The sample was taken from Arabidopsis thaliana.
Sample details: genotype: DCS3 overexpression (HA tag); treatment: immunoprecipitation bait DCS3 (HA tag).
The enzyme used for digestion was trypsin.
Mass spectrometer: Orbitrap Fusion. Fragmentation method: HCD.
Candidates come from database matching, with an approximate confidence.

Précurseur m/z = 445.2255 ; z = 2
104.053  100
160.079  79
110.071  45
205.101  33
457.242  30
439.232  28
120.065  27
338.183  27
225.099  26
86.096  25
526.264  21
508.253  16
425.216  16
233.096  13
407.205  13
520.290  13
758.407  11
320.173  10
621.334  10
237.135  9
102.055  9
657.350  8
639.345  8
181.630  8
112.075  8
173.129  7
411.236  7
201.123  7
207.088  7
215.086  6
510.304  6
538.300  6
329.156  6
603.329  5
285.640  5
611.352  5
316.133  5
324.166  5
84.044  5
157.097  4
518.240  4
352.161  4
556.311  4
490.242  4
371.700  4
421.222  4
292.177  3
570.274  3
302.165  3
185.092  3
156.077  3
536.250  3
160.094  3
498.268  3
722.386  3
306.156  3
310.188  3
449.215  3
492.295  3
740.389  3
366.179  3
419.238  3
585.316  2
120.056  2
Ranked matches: {"MTTVHSIT": 0.99}
Mods: none; Monoisotopic mass: 888.4375 Da; Error: -1.2 ppm; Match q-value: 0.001; Precursor neutral mass: 888.436 Da; Stretches of unproven order: none
Fragment assignments:
104.053  100 [immonium M]
160.079  79 [unknown]
110.071  45 [immonium H]
205.101  33 [a2]
457.242  30 [y4]
439.232  28 [y4-H2O]
120.065  27 [y1]
338.183  27 [int. TVH]
225.099  26 [int. HS]
86.096  25 [immonium L/I]
526.264  21 [unknown]
508.253  16 [unknown]
425.216  16 [int. TVHS]
233.096  13 [b2]
407.205  13 [unknown]
520.290  13 [unknown]
758.407  11 [y7]
320.173  10 [y6-H2O^2]
621.334  10 [unknown]
237.135  9 [int. VH]
102.055  9 [y1-H2O]
657.350  8 [unknown]
639.345  8 [y6-H2O]
181.630  8 [unknown]
112.075  8 [unknown]
173.129  7 [int. TV-CO]
411.236  7 [unknown]
201.123  7 [int. TV]
207.088  7 [int. HS-H2O]
215.086  6 [b2-H2O]
510.304  6 [unknown]
538.300  6 [y5-H2O]
329.156  6 [b6^2]
603.329  5 [unknown]
285.640  5 [b5^2]
611.352  5 [unknown]
316.133  5 [b3-H2O]
324.166  5 [int. VHS]
84.044  5 [unknown]
157.097  4 [unknown]
518.240  4 [unknown]
352.161  4 [unknown]
556.311  4 [y5]
490.242  4 [unknown]
371.700  4 [unknown]
421.222  4 [unknown]
292.177  3 [unknown]
570.274  3 [b5]
302.165  3 [unknown]
185.092  3 [unknown]
156.077  3 [unknown]
536.250  3 [unknown]
160.094  3 [unknown]
498.268  3 [unknown]
722.386  3 [unknown]
306.156  3 [int. VHS-H2O]
310.188  3 [unknown]
449.215  3 [unknown]
492.295  3 [unknown]
740.389  3 [y7-H2O]
366.179  3 [unknown]
419.238  3 [unknown]
585.316  2 [unknown]
120.056  2 [unknown]